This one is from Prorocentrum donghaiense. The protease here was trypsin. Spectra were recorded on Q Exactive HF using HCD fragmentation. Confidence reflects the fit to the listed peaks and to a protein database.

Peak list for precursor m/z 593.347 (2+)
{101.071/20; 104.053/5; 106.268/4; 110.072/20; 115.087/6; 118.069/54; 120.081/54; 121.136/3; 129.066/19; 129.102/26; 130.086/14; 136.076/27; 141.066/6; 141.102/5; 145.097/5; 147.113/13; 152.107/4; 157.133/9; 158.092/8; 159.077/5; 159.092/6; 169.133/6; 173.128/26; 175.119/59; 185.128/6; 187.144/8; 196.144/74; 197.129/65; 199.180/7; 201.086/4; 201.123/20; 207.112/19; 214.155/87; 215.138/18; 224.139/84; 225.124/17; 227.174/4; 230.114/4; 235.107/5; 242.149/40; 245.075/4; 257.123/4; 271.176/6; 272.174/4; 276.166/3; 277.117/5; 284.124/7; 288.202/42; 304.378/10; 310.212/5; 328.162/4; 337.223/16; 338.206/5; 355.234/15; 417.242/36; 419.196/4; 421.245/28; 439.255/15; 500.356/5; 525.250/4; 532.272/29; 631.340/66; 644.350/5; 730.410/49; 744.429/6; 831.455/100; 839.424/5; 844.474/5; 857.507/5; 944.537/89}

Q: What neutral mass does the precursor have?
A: A neutral mass of 1184.679 Da follows from (m/z − 1.00728) × 2.

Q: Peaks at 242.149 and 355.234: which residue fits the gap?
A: With a residue mass of 113.084, leucine or isoleucine (L/I) matches the gap of 113.085.

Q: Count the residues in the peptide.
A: It has 10 residues.

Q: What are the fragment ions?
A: 831.455 = y7; 944.537 = y8; 214.155 = a2; 224.139 = b2-H2O; 631.340 = y5; 197.129 = internal IT-H2O; 175.119 = y1; 730.410 = y6; 288.202 = y2; 242.149 = b2; 417.242 = y3; 532.272 = y4; 173.128 = internal TV-CO; 101.071 = a1; 201.123 = internal TV; 215.138 = internal IT; 225.124 = b2-NH3; 337.223 = b3-H2O; 355.234 = b3; 439.255 = b4-NH3; 187.144 = internal IT-CO; 158.092 = y1-NH3; 199.180 = internal LI-CO; 271.176 = y2-NH3; 338.206 = b3-NH3; 245.075 = internal DE; 227.174 = internal LI

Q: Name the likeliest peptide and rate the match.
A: QLITVVDELR (99%)

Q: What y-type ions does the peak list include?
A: y1, y2, y3, y4, y5, y6, y7 and y8.

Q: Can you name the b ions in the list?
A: b2 and b3.

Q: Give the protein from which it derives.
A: Dynamin-type G domain-containing protein (PCOR1329_LOCUS18076, A0ABN9R958, Prorocentrum cordatum), residues 10 to 19; it is shared, with other genes numbering 1.

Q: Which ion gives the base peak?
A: m/z 831.455, ion y7, the last 7 residues (TVVDELR), charge 1+.